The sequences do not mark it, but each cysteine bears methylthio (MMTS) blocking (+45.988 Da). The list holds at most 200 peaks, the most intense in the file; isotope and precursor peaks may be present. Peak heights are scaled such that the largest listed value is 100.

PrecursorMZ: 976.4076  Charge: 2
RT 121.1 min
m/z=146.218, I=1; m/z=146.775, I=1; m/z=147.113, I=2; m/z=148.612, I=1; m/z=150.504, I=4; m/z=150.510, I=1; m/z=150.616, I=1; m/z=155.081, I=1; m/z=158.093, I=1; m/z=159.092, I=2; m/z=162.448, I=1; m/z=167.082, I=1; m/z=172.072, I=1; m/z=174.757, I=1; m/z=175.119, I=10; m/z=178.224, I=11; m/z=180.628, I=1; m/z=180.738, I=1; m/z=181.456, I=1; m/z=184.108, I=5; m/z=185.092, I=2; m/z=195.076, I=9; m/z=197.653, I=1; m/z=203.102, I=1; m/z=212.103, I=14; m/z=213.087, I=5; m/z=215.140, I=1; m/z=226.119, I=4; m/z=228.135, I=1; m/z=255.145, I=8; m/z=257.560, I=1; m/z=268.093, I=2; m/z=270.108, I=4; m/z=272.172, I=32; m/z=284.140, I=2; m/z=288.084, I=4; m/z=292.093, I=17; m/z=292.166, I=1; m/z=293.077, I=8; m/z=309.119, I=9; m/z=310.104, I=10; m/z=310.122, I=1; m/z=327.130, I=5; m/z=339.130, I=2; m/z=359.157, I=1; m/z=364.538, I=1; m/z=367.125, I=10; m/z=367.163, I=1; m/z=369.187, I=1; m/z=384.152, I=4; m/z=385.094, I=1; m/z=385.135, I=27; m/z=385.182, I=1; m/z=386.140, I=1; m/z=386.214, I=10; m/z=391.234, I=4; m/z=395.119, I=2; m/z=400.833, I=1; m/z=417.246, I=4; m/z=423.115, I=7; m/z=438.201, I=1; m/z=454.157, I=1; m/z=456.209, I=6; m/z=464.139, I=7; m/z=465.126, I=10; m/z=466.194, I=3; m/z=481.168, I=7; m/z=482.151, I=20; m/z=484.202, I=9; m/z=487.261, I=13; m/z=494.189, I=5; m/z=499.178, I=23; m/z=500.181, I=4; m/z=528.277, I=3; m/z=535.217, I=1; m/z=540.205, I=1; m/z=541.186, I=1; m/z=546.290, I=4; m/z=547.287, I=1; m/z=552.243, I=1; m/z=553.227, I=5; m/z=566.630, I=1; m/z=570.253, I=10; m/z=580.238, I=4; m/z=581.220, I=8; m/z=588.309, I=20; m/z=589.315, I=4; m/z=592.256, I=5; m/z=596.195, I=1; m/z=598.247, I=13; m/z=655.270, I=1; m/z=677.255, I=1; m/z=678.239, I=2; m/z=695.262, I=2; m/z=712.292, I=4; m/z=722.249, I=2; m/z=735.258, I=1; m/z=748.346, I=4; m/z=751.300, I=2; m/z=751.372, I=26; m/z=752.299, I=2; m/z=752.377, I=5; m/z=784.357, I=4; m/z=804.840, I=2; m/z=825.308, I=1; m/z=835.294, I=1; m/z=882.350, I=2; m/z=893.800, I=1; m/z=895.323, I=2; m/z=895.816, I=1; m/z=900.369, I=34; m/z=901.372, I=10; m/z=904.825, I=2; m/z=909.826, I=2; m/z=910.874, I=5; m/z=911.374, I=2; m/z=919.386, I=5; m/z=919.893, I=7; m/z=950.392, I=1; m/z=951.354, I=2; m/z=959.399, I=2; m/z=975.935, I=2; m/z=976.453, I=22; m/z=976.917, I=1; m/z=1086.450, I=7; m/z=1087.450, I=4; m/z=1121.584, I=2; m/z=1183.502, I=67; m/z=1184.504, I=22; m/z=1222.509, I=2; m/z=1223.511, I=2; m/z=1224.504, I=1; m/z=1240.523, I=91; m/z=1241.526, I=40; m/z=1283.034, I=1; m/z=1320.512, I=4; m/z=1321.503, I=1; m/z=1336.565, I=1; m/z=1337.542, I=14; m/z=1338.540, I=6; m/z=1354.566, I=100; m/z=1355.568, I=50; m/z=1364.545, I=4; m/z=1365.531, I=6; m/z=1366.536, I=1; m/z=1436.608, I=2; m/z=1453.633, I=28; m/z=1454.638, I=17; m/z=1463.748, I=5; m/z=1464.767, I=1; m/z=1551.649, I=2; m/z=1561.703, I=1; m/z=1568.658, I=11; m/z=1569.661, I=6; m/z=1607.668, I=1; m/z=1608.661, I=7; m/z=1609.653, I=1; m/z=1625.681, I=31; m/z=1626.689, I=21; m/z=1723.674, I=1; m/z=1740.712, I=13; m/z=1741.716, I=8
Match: NPDGDVNGPWCYTTNPR
Reliability: high, 99%
Cleavages seen: 16 of 16 | Source protein: Plasminogen (Plg, P20918) | Protein's organism: Mus musculus | Order taken from the database: none
Ion assignments:
175.12,y1
272.17,y2
386.21,y3
487.26,y4
588.31,y5
751.37,y6
900.37,y7
1086.45,y8
1183.50,y9
592.26,y9++
1240.52,y10
1354.57,y11
1453.63,y12
1568.66,y13
1625.68,y14
1740.71,y15
919.39,y16++
212.10,b2
327.13,b3
384.15,b4
499.18,b5
598.25,b6
712.29,b7
158.09,y1-NH3
255.15,y2-NH3
369.19,y3-NH3
535.22,y8-NH3++
1222.51,y10-H2O
1336.57,y11-H2O
1337.54,y11-NH3
1436.61,y12-NH3
1551.65,y13-NH3
1607.67,y14-H2O
1608.66,y14-NH3
1723.67,y15-NH3
910.87,y16-NH3++
195.08,b2-NH3
309.12,b3-H2O
310.10,b3-NH3
367.13,b4-NH3
481.17,b5-H2O
482.15,b5-NH3
580.24,b6-H2O
581.22,b6-NH3
695.26,b7-NH3
751.30,b8-H2O
184.11,a2
570.25,a6
155.08,int(GP)
172.07,int(NG)
185.09,int(PD-CO)
203.10,int(TT)
213.09,int(PD)
270.11,int(PDG)
284.14,int(PW)
288.08,int(DGD)
385.14,int(PDGD)
484.20,int(PDGDV)
159.09,immonium W
310.12,b3-H2O M+1
386.14,int(PDGD) M+1
500.18,b5 M+1
589.32,y5 M+1
752.38,y6 M+1
901.37,y7 M+1
911.37,y16-NH3++ M+1
919.89,y16++ M+1
1087.45,y8 M+1
1184.50,y9 M+1
1223.51,y10-H2O M+1
1224.50,y10-H2O M+2
1241.53,y10 M+1
1338.54,y11-NH3 M+1
1355.57,y11 M+1
1454.64,y12 M+1
1569.66,y13 M+1
1609.65,y14-NH3 M+1
1626.69,y14 M+1
1741.72,y15 M+1

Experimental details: Sample from Mus musculus. Anti-FLAG M2 co-immunoprecipitation from nuclear extracts of Tbl1x-3xFlag trophoblast stem cells; on-bead trypsin/LysC digestion; nano RSLC coupled to Orbitrap Fusion Lumos or Q Exactive HF. The sample: strain: TSGFP trophoblast stem cell line; material: trophoblast stem cells; genotype: Tbl1x-3xFlag overexpression; treatment: PD0325901; dose: 3 µM; extract: anti-FLAG co-immunoprecipitation of nuclear extract, on-bead digest; method: Orbitrap Fusion Lumos. enzyme=trypsin. The data were collected using HCD fragmentation.